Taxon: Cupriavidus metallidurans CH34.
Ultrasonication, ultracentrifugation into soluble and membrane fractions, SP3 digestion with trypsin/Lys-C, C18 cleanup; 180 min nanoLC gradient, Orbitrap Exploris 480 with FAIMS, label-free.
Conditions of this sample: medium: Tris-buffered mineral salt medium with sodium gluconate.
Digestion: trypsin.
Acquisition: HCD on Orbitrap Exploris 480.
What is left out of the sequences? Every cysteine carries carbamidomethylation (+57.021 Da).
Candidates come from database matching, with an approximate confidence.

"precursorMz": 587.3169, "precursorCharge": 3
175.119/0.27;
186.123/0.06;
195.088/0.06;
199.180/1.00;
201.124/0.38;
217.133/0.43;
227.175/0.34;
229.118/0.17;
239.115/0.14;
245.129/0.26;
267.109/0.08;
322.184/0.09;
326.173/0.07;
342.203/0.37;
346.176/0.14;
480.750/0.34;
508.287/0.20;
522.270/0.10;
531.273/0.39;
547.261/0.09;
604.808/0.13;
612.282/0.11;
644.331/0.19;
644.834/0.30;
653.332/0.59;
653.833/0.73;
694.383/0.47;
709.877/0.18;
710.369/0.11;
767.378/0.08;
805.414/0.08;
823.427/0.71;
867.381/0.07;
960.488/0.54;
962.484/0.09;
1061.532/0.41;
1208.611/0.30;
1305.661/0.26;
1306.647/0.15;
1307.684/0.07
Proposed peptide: LLDLPFTHESVSVFR, 99%
PTMs: none
Chemical formula: C82H126N20O23
Explained intensity: 92%
Bonds covered: 11 of 14
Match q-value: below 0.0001
Source protein: Glutathione s-transferase protein (gstN, Q1LK62)
Location: 21-35
Precursor neutral mass: 1758.929 Da
Order not shown by the fragments: S10-V11, S12-V13
Peak assignments:
175.119/0.27 <y1>;
186.123/0.06 <unknown>;
195.088/0.06 <unknown>;
199.180/1.00 <a2>;
201.124/0.38 <int(LD-CO)>;
217.133/0.43 <int(PF-CO)>;
227.175/0.34 <b2>;
229.118/0.17 <int(LD)>;
239.115/0.14 <int(TH)>;
245.129/0.26 <int(PF)>;
267.109/0.08 <int(HE)>;
322.184/0.09 <y2>;
326.173/0.07 <int(DLP)>;
342.203/0.37 <b3>;
346.176/0.14 <int(PFT)>;
480.750/0.34 <y8++>;
508.287/0.20 <y4>;
522.270/0.10 <y9-H2O++>;
531.273/0.39 <y9++>;
547.261/0.09 <unknown>;
604.808/0.13 <y10++>;
612.282/0.11 <unknown>;
644.331/0.19 <y11-H2O++>;
644.834/0.30 <y11-H2O++ 13C>;
653.332/0.59 <y11++>;
653.833/0.73 <y11++ 13C>;
694.383/0.47 <y6>;
709.877/0.18 <y12++>;
710.369/0.11 <unknown>;
767.378/0.08 <y13++>;
805.414/0.08 <y7-H2O>;
823.427/0.71 <y7>;
867.381/0.07 <unknown>;
960.488/0.54 <y8>;
962.484/0.09 <unknown>;
1061.532/0.41 <y9>;
1208.611/0.30 <y10>;
1305.661/0.26 <y11>;
1306.647/0.15 <unknown>;
1307.684/0.07 <unknown>